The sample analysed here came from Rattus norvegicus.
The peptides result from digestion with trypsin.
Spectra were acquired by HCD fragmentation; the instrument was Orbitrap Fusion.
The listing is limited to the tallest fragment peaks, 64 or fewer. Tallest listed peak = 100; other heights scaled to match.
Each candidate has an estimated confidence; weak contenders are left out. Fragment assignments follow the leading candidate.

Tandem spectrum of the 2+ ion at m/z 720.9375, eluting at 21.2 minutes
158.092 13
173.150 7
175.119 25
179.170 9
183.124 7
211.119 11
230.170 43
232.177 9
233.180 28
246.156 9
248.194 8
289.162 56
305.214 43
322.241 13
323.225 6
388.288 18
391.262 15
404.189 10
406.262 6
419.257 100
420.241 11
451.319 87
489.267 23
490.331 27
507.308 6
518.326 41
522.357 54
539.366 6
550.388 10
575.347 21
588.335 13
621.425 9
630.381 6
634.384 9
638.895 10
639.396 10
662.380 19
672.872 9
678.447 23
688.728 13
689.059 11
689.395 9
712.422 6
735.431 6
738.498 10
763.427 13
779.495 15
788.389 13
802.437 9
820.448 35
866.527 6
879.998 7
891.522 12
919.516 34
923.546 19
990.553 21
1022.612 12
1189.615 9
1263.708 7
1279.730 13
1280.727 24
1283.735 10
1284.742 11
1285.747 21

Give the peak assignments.
451.319 -> y1 | 522.357 -> y2 | 621.425 -> y3 | 678.447 -> y4 | 779.495 -> y5 | 866.527 -> y6 | 923.546 -> y7 | 1022.612 -> y8 | 419.257 -> b1 | 518.326 -> b2 | 575.347 -> b3 | 662.380 -> b4 | 763.427 -> b5 | 820.448 -> b6 | 919.516 -> b7 | 990.553 -> b8 | 802.437 -> b6-H2O | 391.262 -> a1 | 490.331 -> a2 | 634.384 -> a4 | 735.431 -> a5 | 891.522 -> a7 | 712.422 -> precursor-NH3++ | 305.214 -> tag ion

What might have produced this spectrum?
[TMTpro]-NVGSTGVAK[TMTpro] (prob. 0.99)

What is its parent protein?
Mediator of RNA polymerase II transcription subunit 1 (Med1, D3ZRN2), residues 1385 to 1393.

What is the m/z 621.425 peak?
It is y3 at m/z 621.425: the last 3 residues (VAK), charge 1+.

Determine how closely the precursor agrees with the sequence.
A theoretical m/z of 720.9369 puts the error at +0.8 ppm.

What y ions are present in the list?
y1, y2, y3, y4, y5, y6, y7 and y8.